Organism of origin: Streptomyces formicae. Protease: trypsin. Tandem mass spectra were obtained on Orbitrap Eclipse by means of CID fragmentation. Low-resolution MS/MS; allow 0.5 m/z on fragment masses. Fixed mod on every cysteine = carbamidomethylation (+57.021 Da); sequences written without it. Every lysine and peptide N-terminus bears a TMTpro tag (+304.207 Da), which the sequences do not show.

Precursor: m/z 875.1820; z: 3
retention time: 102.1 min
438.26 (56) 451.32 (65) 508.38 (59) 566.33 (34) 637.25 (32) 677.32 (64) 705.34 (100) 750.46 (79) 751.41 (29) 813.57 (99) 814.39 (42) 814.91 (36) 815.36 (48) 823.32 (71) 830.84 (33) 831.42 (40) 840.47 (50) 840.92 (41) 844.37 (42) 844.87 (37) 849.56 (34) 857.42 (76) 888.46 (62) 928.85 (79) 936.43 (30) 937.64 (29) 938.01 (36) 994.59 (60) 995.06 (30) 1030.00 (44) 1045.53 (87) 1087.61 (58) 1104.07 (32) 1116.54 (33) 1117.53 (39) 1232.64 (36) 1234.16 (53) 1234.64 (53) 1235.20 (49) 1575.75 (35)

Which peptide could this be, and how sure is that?
INPLAPAELVIDHSVIADK - very strong

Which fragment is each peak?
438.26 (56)[n/a] 451.32 (65)[y1] 508.38 (59)[n/a] 566.33 (34)[y2] 637.25 (32)[y3] 677.32 (64)[n/a] 705.34 (100)[n/a] 750.46 (79)[y4] 751.41 (29)[y4 iso1] 813.57 (99)[b5] 814.39 (42)[b5 iso1] 814.91 (36)[n/a] 815.36 (48)[n/a] 823.32 (71)[n/a] 830.84 (33)[n/a] 831.42 (40)[n/a] 840.47 (50)[n/a] 840.92 (41)[n/a] 844.37 (42)[b13^2] 844.87 (37)[n/a] 849.56 (34)[y5] 857.42 (76)[y13^2] 888.46 (62)[b14^2] 928.85 (79)[n/a] 936.43 (30)[y6] 937.64 (29)[n/a] 938.01 (36)[b15^2] 994.59 (60)[n/a] 995.06 (30)[n/a] 1030.00 (44)[b17^2] 1045.53 (87)[n/a] 1087.61 (58)[b18^2] 1104.07 (32)[y18^2] 1116.54 (33)[n/a] 1117.53 (39)[n/a] 1232.64 (36)[n/a] 1234.16 (53)[n/a] 1234.64 (53)[n/a] 1235.20 (49)[n/a] 1575.75 (35)[n/a]

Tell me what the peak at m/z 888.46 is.
The m/z 888.46 peak is b14^2, meaning the first 14 residues (INPLAPAELVIDHS), charge 2+.

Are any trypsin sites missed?
Zero missed sites.

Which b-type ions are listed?
b5, b13, b14, b15, b17 and b18.

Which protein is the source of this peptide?
Aconitate hydratase (acnA, A0ABY3WH44), residues 117 to 135 (other genes whose proteins hold it: 1).